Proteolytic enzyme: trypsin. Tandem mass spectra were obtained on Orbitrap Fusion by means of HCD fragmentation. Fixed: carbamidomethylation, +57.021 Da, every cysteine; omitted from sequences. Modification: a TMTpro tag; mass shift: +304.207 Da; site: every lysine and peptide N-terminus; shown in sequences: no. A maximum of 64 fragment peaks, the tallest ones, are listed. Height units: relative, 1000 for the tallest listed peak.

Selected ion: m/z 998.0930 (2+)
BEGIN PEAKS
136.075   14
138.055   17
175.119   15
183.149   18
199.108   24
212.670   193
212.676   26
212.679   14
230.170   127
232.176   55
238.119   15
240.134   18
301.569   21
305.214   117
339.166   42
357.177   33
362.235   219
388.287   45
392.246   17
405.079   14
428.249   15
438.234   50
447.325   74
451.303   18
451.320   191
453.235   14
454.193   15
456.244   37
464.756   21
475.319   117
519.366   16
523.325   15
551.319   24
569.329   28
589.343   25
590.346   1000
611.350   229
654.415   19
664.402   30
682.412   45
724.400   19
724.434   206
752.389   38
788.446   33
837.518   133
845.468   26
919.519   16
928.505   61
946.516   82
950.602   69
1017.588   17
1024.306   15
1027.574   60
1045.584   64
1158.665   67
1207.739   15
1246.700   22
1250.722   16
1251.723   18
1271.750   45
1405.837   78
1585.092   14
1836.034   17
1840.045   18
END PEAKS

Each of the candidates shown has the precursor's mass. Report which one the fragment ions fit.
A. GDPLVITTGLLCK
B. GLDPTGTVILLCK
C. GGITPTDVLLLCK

Option B, GLDPTGTVILLCK.

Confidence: 99%
Peak labels: 199.11 internal-PT, 305.21 whole tag, 357.18 internal-PTGT, 362.24 b1, 447.33 a2, 451.32 y1, 456.24 internal-PTGTV, 475.32 b2, 569.33 internal-PTGTVI, 590.35 b3, 611.35 y2, 724.43 y3, 788.45 b5, 837.52 y4, 845.47 b6, 928.51 b7-H2O, 946.52 b7, 950.60 y5, 1017.59 a8, 1027.57 b8-H2O, 1045.58 b8, 1158.67 b9, 1207.74 y8, 1271.75 b10, 1405.84 y10